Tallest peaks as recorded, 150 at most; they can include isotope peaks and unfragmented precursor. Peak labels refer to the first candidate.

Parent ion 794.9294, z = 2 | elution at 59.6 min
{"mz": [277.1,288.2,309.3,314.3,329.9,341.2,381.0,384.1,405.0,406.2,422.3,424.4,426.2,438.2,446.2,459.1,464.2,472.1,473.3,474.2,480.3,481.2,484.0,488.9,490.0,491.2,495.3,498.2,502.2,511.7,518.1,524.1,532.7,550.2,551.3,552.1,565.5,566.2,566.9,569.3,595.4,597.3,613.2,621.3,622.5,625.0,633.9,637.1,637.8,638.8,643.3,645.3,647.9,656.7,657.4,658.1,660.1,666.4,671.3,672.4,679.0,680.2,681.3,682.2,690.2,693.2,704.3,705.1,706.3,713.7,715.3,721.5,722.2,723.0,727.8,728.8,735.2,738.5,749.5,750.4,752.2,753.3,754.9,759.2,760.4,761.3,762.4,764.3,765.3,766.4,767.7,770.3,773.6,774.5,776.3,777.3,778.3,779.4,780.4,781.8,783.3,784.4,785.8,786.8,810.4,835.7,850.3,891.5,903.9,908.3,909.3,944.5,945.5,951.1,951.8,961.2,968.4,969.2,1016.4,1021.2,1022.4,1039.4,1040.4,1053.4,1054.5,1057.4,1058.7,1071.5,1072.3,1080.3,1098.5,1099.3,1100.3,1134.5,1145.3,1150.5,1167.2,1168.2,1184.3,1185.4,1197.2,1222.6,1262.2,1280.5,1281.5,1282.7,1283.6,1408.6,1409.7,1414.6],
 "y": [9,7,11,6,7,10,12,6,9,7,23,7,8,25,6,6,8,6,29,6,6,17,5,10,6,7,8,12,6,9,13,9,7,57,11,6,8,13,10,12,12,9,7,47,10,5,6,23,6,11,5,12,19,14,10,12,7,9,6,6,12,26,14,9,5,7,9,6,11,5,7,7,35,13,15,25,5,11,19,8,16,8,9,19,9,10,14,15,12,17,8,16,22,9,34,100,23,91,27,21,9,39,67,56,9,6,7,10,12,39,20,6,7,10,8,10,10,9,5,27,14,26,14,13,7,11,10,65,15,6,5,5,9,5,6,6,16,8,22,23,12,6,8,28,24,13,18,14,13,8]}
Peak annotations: 422.3 is y3 +IQR[Label:13C(6)], 550.2 is y4 +Q, 621.3 is y5 +A, 722.2 is y6 +T, 779.4 is y7 +G, 908.3 is y8 +E, 1071.5 is y9 +Y, 1184.3 is y10 +I, 738.5 is y12²⁺ +YQ, 277.1 is b2 +IY, 405.0 is b3 +Q, 518.1 is b4 +I, 810.4 is b6 +YE, 968.4 is b8 +GT, 1039.4 is b9 +A, 1280.5 is b11 +QI, 1408.6 is b12 +Q, 850.3 is b7-NH3, 1150.5 is b10-NH3, 785.8 is prec-H2O²⁺, 551.3 is y4 M+1, 622.5 is y5 M+1, 723.0 is y6 M+1, 780.4 is y7 M+1, 909.3 is y8 M+1, 1040.4 is b9 M+1, 1072.3 is y9 M+1, 1281.5 is b11 M+1, 1409.7 is b12 M+1
Proposed peptide: IYQIYEGTAQIQR[Label:13C(6)] (prob. 99%)
Formula: C65[13C]6H111N19O22
Theoretical neutral mass: 1587.8352 Da
Mass error: +5.7 ppm
Bond coverage: 12 of 12
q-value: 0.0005
Organism: Mus musculus
Residues the ladder does not order: none

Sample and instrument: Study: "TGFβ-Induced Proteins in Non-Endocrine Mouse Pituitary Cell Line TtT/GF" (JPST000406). The sample under study is from Mus musculus. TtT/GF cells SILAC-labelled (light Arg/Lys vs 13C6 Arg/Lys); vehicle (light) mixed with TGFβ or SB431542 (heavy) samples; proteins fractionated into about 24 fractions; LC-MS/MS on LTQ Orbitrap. Cleavage enzyme: trypsin. For these measurements the instrument was LTQ Orbitrap. Expect fragment mass errors of up to 0.5 m/z.